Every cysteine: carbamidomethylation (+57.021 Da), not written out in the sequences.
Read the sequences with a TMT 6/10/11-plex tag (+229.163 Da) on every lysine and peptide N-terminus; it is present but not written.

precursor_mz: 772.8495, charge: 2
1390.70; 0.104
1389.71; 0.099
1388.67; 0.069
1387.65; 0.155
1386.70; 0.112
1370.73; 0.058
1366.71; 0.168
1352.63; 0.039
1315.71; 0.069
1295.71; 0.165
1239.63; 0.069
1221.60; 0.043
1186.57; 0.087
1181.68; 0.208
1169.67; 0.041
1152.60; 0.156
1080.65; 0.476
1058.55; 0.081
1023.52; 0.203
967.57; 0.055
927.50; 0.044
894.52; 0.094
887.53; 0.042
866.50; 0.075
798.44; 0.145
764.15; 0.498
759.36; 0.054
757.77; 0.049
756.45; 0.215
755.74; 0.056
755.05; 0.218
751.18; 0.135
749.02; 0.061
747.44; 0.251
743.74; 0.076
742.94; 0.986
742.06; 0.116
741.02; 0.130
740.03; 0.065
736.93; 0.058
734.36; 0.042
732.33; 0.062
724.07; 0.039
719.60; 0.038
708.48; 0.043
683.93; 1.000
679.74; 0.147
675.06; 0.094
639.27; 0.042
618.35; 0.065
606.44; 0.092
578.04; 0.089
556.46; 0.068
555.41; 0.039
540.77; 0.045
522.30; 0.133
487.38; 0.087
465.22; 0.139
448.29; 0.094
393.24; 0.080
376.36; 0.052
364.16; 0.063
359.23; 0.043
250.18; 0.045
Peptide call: EQMEFEESMR
Reliability: high
Modifications: only the fixed ones; Formula: C61[13C]4H102N15[15N]O23S2; Theoretical neutral mass: 1543.6850 Da; Explained intensity: 27%; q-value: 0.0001; Source protein: Dedicator of cytokinesis protein 2 (DOCK2, Q92608); Position in protein: 762-771; Observed mass: 1543.684 Da
Peak assignments: 359.23 (b1+) | 393.24 (y3+) | 487.38 (b2+) | 522.30 (y4+) | 618.35 (b3+) | 747.44 (b4+) | 764.15 (precursor-H2O++) | 798.44 (y6+) | 866.50 (a5+) | 894.52 (b5+) | 927.50 (y7+) | 1023.52 (b6+) | 1058.55 (y8+) | 1152.60 (b7+) | 1186.57 (y9+) | 1221.60 (b8-H2O+) | 1239.63 (b8+) | 1352.63 (b9-H2O+) | 1370.73 (b9+)

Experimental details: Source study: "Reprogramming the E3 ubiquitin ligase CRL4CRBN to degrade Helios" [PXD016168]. Taxon: Homo sapiens. Sample details: run type: fraction series; strain: Jurkat; material: cells; health: T-cell acute lymphoblastic leukemia cell line; time: 4 hours; tmt channels: vehicle (DMSO) x3, ALV1 1 µM, ALV2 1 µM; fraction: 21. The digesting enzyme was trypsin. Measured on Orbitrap Fusion Lumos (CID). MS2 resolution: low (0.5 m/z tolerance).